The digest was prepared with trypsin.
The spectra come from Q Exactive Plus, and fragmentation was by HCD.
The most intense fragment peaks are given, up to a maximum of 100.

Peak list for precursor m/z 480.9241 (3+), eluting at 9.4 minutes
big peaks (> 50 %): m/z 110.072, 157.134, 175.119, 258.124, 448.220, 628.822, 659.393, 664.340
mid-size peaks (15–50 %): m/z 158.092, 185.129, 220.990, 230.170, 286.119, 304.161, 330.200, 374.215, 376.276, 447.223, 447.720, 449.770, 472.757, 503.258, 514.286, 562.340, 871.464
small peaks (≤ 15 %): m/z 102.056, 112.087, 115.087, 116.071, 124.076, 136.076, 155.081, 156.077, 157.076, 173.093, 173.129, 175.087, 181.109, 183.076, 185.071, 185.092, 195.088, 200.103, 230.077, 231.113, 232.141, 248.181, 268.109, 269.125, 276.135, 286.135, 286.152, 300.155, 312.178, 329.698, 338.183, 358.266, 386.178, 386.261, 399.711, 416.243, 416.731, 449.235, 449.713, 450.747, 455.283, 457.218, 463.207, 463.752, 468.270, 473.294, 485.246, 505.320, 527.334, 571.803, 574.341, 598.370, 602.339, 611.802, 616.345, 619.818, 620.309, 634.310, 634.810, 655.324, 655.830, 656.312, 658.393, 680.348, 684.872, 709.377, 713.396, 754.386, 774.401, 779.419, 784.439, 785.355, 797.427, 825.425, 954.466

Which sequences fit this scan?
LANDRPSALEAQR
Certainty: 99%

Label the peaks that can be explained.
- 175.119: y1+
- 374.215: y3+
- 503.258: y4+
- 616.345: y5+
- 871.464: y8+
- 514.286: y9++
- 571.803: y10++
- 628.822: y11++
- 664.340: y12++
- 185.129: b2+
- 754.386: b7+
- 825.425: b8+
- 158.092: y1-NH3+
- 286.152: y2-NH3+
- 485.246: y4-H2O+
- 619.818: y11-H2O++
- 620.309: y11-NH3++
- 655.830: y12-NH3++
- 157.134: a2+
- 797.427: a8+
- 386.178: int. NDR
- 457.218: int. ANDR
- 102.056: immonium E
- 112.087: immonium R-NH3

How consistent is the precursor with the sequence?
A theoretical m/z of 480.9233 puts the error at +1.7 ppm.

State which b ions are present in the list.
b2, b7 and b8.

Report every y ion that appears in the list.
y1, y3, y4, y5, y8, y9, y10, y11 and y12.